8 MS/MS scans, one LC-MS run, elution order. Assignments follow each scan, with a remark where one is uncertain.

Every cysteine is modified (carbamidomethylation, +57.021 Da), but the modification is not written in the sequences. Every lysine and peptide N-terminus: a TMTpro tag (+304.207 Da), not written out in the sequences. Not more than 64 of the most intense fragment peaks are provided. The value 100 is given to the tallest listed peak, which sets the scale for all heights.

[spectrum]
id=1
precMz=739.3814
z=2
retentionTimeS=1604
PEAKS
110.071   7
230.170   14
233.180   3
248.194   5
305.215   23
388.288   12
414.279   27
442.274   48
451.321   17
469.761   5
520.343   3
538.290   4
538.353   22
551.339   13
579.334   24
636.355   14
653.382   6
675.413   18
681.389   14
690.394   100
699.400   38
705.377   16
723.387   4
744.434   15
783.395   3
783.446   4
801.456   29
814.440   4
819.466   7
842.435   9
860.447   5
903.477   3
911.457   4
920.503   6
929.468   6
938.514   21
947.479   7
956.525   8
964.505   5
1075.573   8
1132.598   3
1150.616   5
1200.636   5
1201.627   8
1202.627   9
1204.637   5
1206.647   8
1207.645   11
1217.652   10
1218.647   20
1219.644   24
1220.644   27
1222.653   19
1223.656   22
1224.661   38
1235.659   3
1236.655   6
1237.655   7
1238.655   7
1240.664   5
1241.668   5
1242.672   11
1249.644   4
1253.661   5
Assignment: HHGS(ph)HSK [probable, 85%] / HHGSHS(ph)K [outside chance, 10%]
Too few site-determining ions to place the modification firmly.
Error: -0.1 ppm
Intensity explained: 49%
Source protein: RNA-binding protein, putative (PF3D7_1110400, Q8IIQ7)
Assigned peaks for the leading candidate:
m/z 110.071: immonium H
m/z 305.215: whole tag
m/z 414.279: a1
m/z 442.274: b1
m/z 451.321: y1
m/z 469.761: y6-H3PO4 2+
m/z 520.343: y2-H2O
m/z 538.353: y2
m/z 551.339: a2
m/z 579.334: b2
m/z 636.355: b3
m/z 675.413: y3
m/z 690.394: precursor-H3PO4 2+
m/z 705.377: b4-H3PO4
m/z 744.434: y4-H3PO4
m/z 801.456: y5-H3PO4
m/z 842.435: b5-H3PO4
m/z 929.468: b6-H3PO4
m/z 938.514: y6-H3PO4

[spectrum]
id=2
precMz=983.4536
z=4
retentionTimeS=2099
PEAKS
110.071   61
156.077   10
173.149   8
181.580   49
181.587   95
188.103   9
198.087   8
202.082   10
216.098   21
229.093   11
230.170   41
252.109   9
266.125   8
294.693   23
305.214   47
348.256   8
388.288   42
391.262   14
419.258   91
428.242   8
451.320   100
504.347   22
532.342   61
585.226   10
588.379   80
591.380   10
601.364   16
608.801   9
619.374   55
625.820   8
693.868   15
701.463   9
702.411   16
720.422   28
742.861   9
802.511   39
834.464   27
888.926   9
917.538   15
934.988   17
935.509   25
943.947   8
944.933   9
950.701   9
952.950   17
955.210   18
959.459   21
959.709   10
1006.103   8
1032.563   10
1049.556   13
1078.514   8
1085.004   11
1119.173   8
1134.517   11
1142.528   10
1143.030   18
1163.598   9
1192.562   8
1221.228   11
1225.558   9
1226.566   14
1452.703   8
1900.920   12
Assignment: NISTNTNNSSNVNHQQNCDRT(ph)DDDTLHK [secure, 98%]
Error: +0.2 ppm
Intensity explained: 63%
Source protein: Autophagy protein 5 (PF3D7_1430400, Q8ILG0)
Assigned peaks:
m/z 110.071: immonium H
m/z 188.103: internal TN-CO
m/z 198.087: internal TN-H2O
m/z 202.082: internal NS
m/z 216.098: internal TN
m/z 229.093: internal NN
m/z 252.109: internal NH
m/z 266.125: internal HQ
m/z 294.693: y2 2+
m/z 305.214: whole tag
m/z 391.262: a1
m/z 419.258: b1
m/z 451.320: y1
m/z 504.347: a2
m/z 532.342: b2
m/z 588.379: y2
m/z 591.380: a3
m/z 601.364: b3-H2O
m/z 619.374: b3
m/z 693.868: y9-H3PO4 2+
m/z 701.463: y3
m/z 702.411: b4-H2O
m/z 720.422: b4
m/z 742.861: y9 2+
m/z 802.511: y4
m/z 834.464: b5
m/z 917.538: y5
m/z 935.509: b6
m/z 1032.563: y6
m/z 1049.556: b7
m/z 1085.004: y15-H3PO4 2+
m/z 1163.598: b8

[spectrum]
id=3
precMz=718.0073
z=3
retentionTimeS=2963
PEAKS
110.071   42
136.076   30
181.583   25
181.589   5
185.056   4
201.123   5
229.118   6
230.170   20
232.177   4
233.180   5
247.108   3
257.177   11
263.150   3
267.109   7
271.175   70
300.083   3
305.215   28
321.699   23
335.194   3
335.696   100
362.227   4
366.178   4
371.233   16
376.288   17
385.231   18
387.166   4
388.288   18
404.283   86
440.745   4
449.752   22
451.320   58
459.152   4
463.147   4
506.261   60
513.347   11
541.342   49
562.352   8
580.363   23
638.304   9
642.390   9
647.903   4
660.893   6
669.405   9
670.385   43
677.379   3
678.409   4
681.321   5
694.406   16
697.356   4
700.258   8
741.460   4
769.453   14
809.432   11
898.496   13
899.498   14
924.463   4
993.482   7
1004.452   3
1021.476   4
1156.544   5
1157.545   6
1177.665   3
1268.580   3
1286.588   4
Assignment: VHEVEYS(ph)DDNEK [secure, 98%]
Error: -0.8 ppm
Intensity explained: 72%
Source protein: Uncharacterized protein (PF3D7_1460500, Q8IKM7)
Assigned peaks:
m/z 110.071: immonium H
m/z 136.076: immonium Y
m/z 201.123: internal EV-CO
m/z 229.118: internal EV
m/z 267.109: internal HE
m/z 271.175: b2 2+
m/z 305.215: whole tag
m/z 335.696: b3 2+
m/z 366.178: internal HEV
m/z 376.288: a1
m/z 385.231: b4 2+
m/z 404.283: b1
m/z 440.745: b5-H2O 2+
m/z 449.752: b5 2+
m/z 451.320: y1
m/z 513.347: a2
m/z 541.342: b2
m/z 562.352: y2-H2O
m/z 580.363: y2
m/z 642.390: a3
m/z 670.385: b3
m/z 677.379: y3-NH3
m/z 694.406: y3
m/z 741.460: a4
m/z 769.453: b4
m/z 809.432: y4
m/z 898.496: b5
m/z 899.498: b5 isotope
m/z 924.463: y5
m/z 993.482: y6-H3PO4
m/z 1156.544: y7-H3PO4
m/z 1157.545: y7-H3PO4 isotope

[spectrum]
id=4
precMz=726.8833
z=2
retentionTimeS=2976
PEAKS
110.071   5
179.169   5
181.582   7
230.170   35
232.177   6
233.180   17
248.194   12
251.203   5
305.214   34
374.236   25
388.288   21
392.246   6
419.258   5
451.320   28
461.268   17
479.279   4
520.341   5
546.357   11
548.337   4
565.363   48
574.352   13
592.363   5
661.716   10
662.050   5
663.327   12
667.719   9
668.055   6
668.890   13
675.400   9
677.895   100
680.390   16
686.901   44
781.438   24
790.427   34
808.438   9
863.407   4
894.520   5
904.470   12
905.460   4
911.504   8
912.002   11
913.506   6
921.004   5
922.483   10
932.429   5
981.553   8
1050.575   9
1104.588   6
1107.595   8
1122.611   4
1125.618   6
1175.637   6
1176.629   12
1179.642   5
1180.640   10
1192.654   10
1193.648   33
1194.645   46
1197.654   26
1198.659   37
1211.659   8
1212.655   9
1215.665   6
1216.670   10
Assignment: S(ph)SITDNK [uncertain, 55%] / SS(ph)ITDNK [uncertain, 40%]
Too few site-determining ions to place the modification firmly.
Source protein: GYF domain-containing protein (PF3D7_0604500, C6KSP3)
Assigned peaks for the leading candidate:
m/z 305.214: whole tag
m/z 451.320: y1
m/z 461.268: b2-H3PO4
m/z 548.337: y2-NH3
m/z 565.363: y2
m/z 574.352: b3-H3PO4
m/z 675.400: b4-H3PO4
m/z 677.895: precursor-H3PO4 2+
m/z 680.390: y3
m/z 781.438: y4
m/z 790.427: b5-H3PO4
m/z 894.520: y5
m/z 904.470: b6-H3PO4
m/z 981.553: y6

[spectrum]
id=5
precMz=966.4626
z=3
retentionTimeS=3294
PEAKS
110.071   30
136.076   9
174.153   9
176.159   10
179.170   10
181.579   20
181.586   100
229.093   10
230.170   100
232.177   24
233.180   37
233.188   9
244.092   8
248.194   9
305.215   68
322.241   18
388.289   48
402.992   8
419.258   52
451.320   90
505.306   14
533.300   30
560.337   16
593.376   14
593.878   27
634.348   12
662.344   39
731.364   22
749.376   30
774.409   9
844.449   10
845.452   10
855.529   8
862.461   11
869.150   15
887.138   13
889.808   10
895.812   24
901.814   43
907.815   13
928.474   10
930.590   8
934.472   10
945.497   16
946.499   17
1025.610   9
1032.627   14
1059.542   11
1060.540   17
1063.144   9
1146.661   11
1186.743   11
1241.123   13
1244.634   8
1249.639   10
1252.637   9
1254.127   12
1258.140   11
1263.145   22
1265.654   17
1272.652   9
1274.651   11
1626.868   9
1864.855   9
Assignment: NNESLT(ph)NTS(ph)GDDTSNKK [uncertain, 50%] / NNESLT(ph)NT(ph)SGDDTSNKK [outside chance, 30%] / NNESLTNT(ph)S(ph)GDDTSNKK [outside chance, 15%]
Too few site-determining ions to place the modification firmly.
Source protein: Ribonuclease, putative (PF3D7_0615400, C6KSZ5)
Assigned peaks for the leading candidate:
m/z 305.215: whole tag
m/z 419.258: b1
m/z 451.320: y1
m/z 505.306: a2
m/z 533.300: b2
m/z 593.376: y5 2+
m/z 634.348: a3
m/z 662.344: b3
m/z 731.364: b4-H2O
m/z 749.376: b4
m/z 844.449: b5-H2O
m/z 845.452: b5-H2O isotope
m/z 862.461: b5
m/z 945.497: b6-H3PO4
m/z 946.499: b6-H3PO4 isotope
m/z 1059.542: b7-H3PO4

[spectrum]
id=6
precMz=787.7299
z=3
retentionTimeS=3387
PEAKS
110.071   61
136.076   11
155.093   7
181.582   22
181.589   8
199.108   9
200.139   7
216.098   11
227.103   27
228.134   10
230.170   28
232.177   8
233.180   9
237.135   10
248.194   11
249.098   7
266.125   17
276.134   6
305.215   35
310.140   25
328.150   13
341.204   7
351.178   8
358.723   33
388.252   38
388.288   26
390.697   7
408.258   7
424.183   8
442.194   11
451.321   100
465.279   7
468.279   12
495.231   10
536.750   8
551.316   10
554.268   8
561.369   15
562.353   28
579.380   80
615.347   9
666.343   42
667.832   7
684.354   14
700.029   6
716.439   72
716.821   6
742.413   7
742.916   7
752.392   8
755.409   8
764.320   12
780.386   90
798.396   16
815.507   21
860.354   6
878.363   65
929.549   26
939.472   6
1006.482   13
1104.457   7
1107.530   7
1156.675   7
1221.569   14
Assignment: T(ph)YDNPETNINVHQK [secure, 99%]
Error: +0.8 ppm
Intensity explained: 75%
Source protein: Uncharacterized protein (PF3D7_1025900, A0A143ZYA5)
Assigned peaks:
m/z 110.071: immonium H
m/z 136.076: immonium Y
m/z 199.108: internal PE-CO
m/z 200.139: internal NI-CO
m/z 216.098: internal TN
m/z 227.103: internal PE
m/z 228.134: internal NI
m/z 237.135: internal VH
m/z 266.125: internal HQ
m/z 305.215: whole tag
m/z 310.140: internal PET-H2O
m/z 328.150: internal PET
m/z 351.178: internal NVH
m/z 358.723: y3 2+
m/z 408.258: y4 2+
m/z 442.194: internal NPET
m/z 451.321: y1
m/z 465.279: y5 2+
m/z 551.316: b2-H3PO4
m/z 561.369: y2-H2O
m/z 562.353: y2-NH3
m/z 579.380: y2
m/z 666.343: b3-H3PO4
m/z 716.439: y3
m/z 742.413: y10 2+
m/z 742.916: y10 2+ isotope
m/z 764.320: b3
m/z 780.386: b4-H3PO4
m/z 815.507: y4
m/z 860.354: b4-H2O
m/z 878.363: b4
m/z 929.549: y5
m/z 1006.482: b6-H3PO4
m/z 1104.457: b6
m/z 1107.530: b7-H3PO4
m/z 1156.675: y7
m/z 1221.569: b8-H3PO4

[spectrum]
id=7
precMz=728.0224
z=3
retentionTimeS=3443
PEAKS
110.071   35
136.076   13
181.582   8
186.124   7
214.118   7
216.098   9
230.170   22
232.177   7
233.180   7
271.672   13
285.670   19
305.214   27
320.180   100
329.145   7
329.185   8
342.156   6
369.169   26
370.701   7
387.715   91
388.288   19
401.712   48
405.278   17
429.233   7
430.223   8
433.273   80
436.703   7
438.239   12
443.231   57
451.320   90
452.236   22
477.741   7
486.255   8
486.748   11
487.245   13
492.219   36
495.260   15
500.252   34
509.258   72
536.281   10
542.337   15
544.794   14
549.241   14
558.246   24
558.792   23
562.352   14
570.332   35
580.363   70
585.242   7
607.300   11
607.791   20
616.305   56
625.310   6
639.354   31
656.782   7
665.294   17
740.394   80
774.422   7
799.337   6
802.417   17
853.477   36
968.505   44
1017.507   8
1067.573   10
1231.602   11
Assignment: QHS(ph)YTNVDLCEK [secure, 99%]
Error: +1.4 ppm
Intensity explained: 72%
Source protein: Uncharacterized protein (PF3D7_0406000, Q8I1W8)
Assigned peaks:
m/z 110.071: immonium H
m/z 136.076: immonium Y
m/z 186.124: internal NV-CO
m/z 214.118: internal NV
m/z 216.098: internal TN
m/z 285.670: b2 2+
m/z 305.214: whole tag
m/z 320.180: b3-H3PO4 2+
m/z 329.145: internal NVD
m/z 369.169: b3 2+
m/z 370.701: y3 2+
m/z 401.712: b4-H3PO4 2+
m/z 405.278: a1
m/z 433.273: b1
m/z 451.320: y1
m/z 452.236: b5-H3PO4 2+
m/z 492.219: b5-H2O 2+
m/z 509.258: b6-H3PO4 2+
m/z 542.337: a2
m/z 549.241: b6-H2O 2+
m/z 558.246: b6 2+
m/z 558.792: b7-H3PO4 2+
m/z 562.352: y2-H2O
m/z 570.332: b2
m/z 580.363: y2
m/z 616.305: b8-H3PO4 2+
m/z 639.354: b3-H3PO4
m/z 656.782: b8-NH3 2+
m/z 665.294: b8 2+
m/z 740.394: y3
m/z 802.417: b4-H3PO4
m/z 853.477: y4
m/z 968.505: y5
m/z 1017.507: b6-H3PO4
m/z 1067.573: y6
m/z 1231.602: b8-H3PO4

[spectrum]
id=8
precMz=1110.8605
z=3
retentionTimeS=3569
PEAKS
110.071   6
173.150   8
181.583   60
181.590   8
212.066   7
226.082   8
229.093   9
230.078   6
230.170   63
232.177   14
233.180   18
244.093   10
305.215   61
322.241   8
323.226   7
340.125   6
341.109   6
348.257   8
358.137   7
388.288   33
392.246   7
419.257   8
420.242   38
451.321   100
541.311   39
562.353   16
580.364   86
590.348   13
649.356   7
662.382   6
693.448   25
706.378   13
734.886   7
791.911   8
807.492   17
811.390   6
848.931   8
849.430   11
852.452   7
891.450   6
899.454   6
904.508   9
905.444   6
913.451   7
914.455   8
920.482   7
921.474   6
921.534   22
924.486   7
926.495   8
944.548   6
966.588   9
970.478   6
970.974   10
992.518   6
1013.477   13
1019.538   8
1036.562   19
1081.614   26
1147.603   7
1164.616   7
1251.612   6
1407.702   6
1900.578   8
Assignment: DKNDFS(ph)NGNNENEQDNNIEK [secure, 99%]
Error: -0.7 ppm
Intensity explained: 63%
Source protein: Chloroquine resistance marker protein (PF3D7_1343800, C0H5G6)
Assigned peaks:
m/z 226.082: internal NE-H2O
m/z 229.093: internal NN
m/z 230.078: internal ND
m/z 244.093: internal NE
m/z 305.215: whole tag
m/z 340.125: internal NNE-H2O
m/z 358.137: internal NNE
m/z 392.246: a1
m/z 420.242: b1
m/z 451.321: y1
m/z 541.311: b4 2+
m/z 562.353: y2-H2O
m/z 580.364: y2
m/z 649.356: b6-H3PO4 2+
m/z 662.382: internal KND
m/z 693.448: y3
m/z 706.378: b7-H3PO4 2+
m/z 734.886: b8-H3PO4 2+
m/z 791.911: b9-H3PO4 2+
m/z 807.492: y4
m/z 848.931: b10-H3PO4 2+
m/z 849.430: b10-H3PO4 2+ isotope
m/z 904.508: y5-NH3
m/z 913.451: b11-H3PO4 2+
m/z 921.534: y5
m/z 966.588: b3
m/z 970.478: b12-H3PO4 2+
m/z 970.974: b12-H3PO4 2+ isotope
m/z 1019.538: y6-NH3
m/z 1036.562: y6
m/z 1081.614: b4
m/z 1147.603: y7-NH3
m/z 1164.616: y7
m/z 1407.702: y9

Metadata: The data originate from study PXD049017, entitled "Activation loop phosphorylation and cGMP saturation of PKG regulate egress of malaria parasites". The sample was taken from Plasmodium falciparum 3D7. Saponin-lysed schizonts, urea extraction, LysC/trypsin digestion, TMTpro 18-plex labelling, SMOAC (TiO2 and Fe-NTA) phosphopeptide enrichment, high-pH reversed-phase fractionation; nanoLC on 50 cm EASY-Spray column, Orbitrap DDA with HCD MS2 and SPS MS3. enzyme=trypsin. Measured on Orbitrap Eclipse (HCD).